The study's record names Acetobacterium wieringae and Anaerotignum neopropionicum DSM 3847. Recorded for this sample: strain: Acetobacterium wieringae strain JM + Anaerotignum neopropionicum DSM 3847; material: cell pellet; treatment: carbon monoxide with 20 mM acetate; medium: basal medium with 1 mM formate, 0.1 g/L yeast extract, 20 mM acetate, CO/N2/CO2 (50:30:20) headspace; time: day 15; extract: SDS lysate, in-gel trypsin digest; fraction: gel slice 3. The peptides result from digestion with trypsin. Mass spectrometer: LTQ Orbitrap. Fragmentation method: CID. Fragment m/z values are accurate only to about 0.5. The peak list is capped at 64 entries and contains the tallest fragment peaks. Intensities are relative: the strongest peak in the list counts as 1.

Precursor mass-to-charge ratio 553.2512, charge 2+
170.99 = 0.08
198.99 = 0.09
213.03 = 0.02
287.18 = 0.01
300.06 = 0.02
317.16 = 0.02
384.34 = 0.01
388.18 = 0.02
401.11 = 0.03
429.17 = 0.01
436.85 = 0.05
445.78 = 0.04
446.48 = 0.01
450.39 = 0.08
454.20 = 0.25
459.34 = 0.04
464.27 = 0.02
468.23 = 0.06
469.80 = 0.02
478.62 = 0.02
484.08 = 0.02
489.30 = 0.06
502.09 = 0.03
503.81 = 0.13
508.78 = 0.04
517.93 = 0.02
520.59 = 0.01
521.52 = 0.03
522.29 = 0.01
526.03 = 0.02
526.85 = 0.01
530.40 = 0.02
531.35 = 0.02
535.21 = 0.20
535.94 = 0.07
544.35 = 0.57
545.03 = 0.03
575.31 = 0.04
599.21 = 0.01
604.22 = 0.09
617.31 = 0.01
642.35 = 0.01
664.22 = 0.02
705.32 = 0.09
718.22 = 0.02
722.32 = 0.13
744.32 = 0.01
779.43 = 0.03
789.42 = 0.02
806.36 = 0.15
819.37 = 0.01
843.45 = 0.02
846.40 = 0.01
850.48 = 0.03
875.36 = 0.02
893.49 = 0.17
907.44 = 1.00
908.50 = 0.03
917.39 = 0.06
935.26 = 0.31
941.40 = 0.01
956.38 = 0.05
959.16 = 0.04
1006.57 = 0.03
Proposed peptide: AVETTDTTHM (90%)
Calculated mass: 1104.4757 Da | Protein: Clostridial hydrophobic W (FXB42_07820, A0A5D0WNU2) | Measured neutral mass: 1104.488 Da | Termini: one end was not made by the enzyme
Peak assignments: 170.99 (b2); 300.06 (b3); 388.18 (y3); 401.11 (b4); 468.23 (y8++); 484.08 (b5-H2O); 489.30 (y4); 502.09 (b5); 544.35 (p-H2O++); 604.22 (y5); 705.32 (y6); 806.36 (y7); 917.39 (y8-H2O); 935.26 (y8); 956.38 (b9)